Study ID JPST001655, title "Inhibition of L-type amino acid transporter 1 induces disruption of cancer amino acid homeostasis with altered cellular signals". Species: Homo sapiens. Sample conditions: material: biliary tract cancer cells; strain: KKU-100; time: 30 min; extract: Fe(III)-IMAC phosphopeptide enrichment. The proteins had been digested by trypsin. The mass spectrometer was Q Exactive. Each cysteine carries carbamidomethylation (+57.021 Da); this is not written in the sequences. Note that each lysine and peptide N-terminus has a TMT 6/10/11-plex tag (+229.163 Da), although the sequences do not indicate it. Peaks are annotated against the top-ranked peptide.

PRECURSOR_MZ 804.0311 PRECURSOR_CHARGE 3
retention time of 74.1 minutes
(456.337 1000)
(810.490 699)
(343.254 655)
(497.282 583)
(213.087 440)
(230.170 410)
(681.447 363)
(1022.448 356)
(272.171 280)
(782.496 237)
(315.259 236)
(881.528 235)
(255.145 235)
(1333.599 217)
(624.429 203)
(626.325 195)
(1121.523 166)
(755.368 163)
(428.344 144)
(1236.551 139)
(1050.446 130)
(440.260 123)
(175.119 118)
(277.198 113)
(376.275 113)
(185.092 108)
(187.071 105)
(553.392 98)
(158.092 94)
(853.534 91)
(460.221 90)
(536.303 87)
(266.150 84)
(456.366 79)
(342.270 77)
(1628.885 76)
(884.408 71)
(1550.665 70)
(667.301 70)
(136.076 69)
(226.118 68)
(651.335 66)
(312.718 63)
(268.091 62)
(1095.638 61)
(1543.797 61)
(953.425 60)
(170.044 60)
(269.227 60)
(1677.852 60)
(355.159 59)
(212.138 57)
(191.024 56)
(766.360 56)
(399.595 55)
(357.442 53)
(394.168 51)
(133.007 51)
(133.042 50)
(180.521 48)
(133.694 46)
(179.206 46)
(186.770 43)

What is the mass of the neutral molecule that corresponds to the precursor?
2409.071 Da, which is the difference m/z − 1.00728 multiplied by 3.

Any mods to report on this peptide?
Affirmative: phosphorylation on S11 and phosphorylation on S12.

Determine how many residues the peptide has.
20 residues in total.

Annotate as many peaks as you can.
- 175.119: y1
- 272.171: y2
- 440.260: y4
- 497.282: y5
- 626.325: y6
- 755.368: y7
- 884.408: y8
- 343.254: b1
- 456.337: b2
- 553.392: b3
- 624.429: b4
- 681.447: b5
- 810.490: b6
- 881.528: b7
- 158.092: y1-NH3
- 255.145: y2-NH3
- 953.425: y9-H3PO4
- 315.259: a1
- 428.344: a2
- 782.496: a6
- 853.534: a7
- 185.092: internal PD-CO
- 187.071: internal GE
- 213.087: internal PD
- 226.118: internal PAG
- 266.150: internal PAP
- 355.159: internal PAGE
- 230.170: cleaved tag

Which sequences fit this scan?
1) LLPAGEAPDVS(ph)S(ph)EEEGPAPR 99%

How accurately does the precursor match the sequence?
With a calculated m/z of 804.0308, the error comes to +0.4 ppm.